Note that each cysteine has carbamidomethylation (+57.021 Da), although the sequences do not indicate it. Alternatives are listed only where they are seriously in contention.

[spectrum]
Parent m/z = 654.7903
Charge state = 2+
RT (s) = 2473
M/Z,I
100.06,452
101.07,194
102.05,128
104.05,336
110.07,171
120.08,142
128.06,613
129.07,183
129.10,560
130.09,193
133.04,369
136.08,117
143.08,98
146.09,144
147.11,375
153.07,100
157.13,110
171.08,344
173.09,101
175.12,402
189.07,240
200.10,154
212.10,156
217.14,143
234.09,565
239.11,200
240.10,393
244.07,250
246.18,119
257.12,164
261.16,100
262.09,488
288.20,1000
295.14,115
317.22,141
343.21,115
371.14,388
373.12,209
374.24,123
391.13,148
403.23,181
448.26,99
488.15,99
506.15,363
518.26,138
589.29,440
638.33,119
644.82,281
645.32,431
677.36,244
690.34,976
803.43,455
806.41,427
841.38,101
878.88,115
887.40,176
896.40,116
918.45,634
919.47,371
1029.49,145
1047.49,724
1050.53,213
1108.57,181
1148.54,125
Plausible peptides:
1) CTEDLTADDLR	99%
Chemical formula: C51H85N15O23S
Calculated monoisotopic mass: 1307.5663 Da
Share of listed intensity explained: 45%
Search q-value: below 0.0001
Observed mass: 1307.566 Da
Identified fragments:
m/z 102.05: E immonium
m/z 133.04: a1
m/z 173.09: int TA
m/z 175.12: y1
m/z 234.09: a2
m/z 244.07: b2-18
m/z 262.09: b2
m/z 288.20: y2
m/z 373.12: b3-18
m/z 391.13: b3
m/z 403.23: y3
m/z 488.15: b4-18
m/z 506.15: b4
m/z 518.26: y4
m/z 589.29: y5
m/z 690.34: y6
m/z 803.43: y7
m/z 918.45: y8
m/z 1029.49: y9-18
m/z 1047.49: y9
m/z 1148.54: y10
Likely co-fragmented peptide: QQMIETQMAVK (2+, m/z 653.83): y1 147.11, y2 246.18, b2 257.12, y3 317.22, y6 677.36, y7 806.41, y9 1050.53

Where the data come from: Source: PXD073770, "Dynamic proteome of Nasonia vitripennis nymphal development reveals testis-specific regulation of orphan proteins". The material is from Nasonia vitripennis. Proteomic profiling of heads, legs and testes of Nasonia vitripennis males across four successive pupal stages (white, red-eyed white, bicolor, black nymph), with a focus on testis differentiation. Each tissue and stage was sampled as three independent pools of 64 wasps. Protein digestion was performed with trypsin. Source instrument: Q Exactive HF.